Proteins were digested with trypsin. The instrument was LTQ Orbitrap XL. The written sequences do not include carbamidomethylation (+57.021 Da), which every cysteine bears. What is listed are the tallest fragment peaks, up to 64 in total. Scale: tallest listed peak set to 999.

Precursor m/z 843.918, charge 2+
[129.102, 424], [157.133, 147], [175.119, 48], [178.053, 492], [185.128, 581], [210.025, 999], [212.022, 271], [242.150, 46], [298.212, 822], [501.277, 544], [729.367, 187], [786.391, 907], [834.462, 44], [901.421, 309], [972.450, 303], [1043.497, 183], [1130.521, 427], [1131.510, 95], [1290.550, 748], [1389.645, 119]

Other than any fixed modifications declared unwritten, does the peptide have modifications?
No reportable modification.

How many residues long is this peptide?
16 residues in total.

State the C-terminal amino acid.
R, arginine.

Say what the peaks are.
175.119: y1; 501.277: y4; 729.367: y6; 786.391: y7; 901.421: y8; 972.450: y9; 1043.497: y10; 1130.521: y11; 1290.550: y12; 1389.645: y13; 185.128: b2; 298.212: b3; 157.133: a2

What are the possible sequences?
- AILVCSAADGPMPQTR, very strong, 99%

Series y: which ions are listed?
y1, y4, y6, y7, y8, y9, y10, y11, y12 and y13.

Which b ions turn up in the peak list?
b2 and b3.

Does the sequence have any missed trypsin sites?
None were missed.

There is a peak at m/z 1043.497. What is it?
That peak, m/z 1043.497, is y10: the last 10 residues (AADGPMPQTR), charge 1+.